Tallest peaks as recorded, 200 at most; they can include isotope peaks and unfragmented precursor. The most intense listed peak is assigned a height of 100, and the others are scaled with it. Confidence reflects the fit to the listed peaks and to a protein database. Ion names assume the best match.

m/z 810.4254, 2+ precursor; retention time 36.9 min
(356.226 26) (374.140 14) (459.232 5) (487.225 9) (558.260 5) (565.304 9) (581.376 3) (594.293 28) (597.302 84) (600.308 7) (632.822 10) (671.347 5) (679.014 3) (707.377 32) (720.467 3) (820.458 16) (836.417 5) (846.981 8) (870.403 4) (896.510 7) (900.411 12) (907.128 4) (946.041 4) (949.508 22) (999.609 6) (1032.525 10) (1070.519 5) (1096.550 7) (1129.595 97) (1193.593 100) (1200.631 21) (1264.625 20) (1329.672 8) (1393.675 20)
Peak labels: y6 594.293; y7 +I 707.377; y8 +I 820.458; y9 +E 949.508; y10 +M[Oxidation] 1096.550; y11 +P 1193.593; y11(2+) 597.302; y12 +A 1264.625; y12(2+) 632.822; y13 +E 1393.675; b6 671.347; y11-64 1129.595; y11-64(2+) 565.304; y12-64 1200.631; y13-64 1329.672; PM[Oxidation]E internal 374.140; PM[Oxidation]EI internal 487.225; PM[Oxidation]EII internal 600.308
Best hit: ILEAPM[Oxidation]EIIAGGDFK
Certainty: very strong
Error: +5.3 ppm
Backbone bonds with an ion: 8 of 14
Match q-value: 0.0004
Precursor neutral mass: 1618.836 Da

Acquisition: Source organism: Arabidopsis thaliana. Sample conditions: strain: Col-0; time: 2.5 weeks growth; medium: soil, 16 hour photoperiod. Digest: trypsin. MS instrument: Q Exactive.